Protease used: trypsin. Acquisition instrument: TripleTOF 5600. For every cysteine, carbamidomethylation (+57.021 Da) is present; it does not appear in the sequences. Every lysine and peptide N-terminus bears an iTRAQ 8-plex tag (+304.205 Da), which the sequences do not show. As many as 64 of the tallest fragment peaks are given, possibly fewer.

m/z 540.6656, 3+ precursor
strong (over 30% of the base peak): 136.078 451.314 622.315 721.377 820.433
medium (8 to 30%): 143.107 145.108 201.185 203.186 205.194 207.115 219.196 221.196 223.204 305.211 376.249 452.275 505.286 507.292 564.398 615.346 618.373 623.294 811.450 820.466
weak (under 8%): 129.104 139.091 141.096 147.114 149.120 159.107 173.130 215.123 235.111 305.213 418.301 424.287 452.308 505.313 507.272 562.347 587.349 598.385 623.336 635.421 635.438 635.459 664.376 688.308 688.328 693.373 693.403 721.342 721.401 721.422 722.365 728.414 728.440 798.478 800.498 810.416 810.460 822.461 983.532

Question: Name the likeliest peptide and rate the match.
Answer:
1. FYLTVLQK, probability 95%

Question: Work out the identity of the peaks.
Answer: 136.078 imm(Y) | 305.213 whole tag | 424.287 a1 | 451.314 y1 | 452.275 b1 | 562.347 y2-NH3 | 587.349 a2 | 615.346 b2 | 728.440 b3 | 811.450 b4-H2O

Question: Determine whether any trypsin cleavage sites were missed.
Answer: It has none.

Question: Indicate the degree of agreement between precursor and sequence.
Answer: Expected m/z 540.6709; deviation -9.8 ppm.

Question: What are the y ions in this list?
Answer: y1.

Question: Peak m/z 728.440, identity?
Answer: The ion b3 gives the peak at m/z 728.440; it corresponds to the first 3 residues (FYL), charge 1+.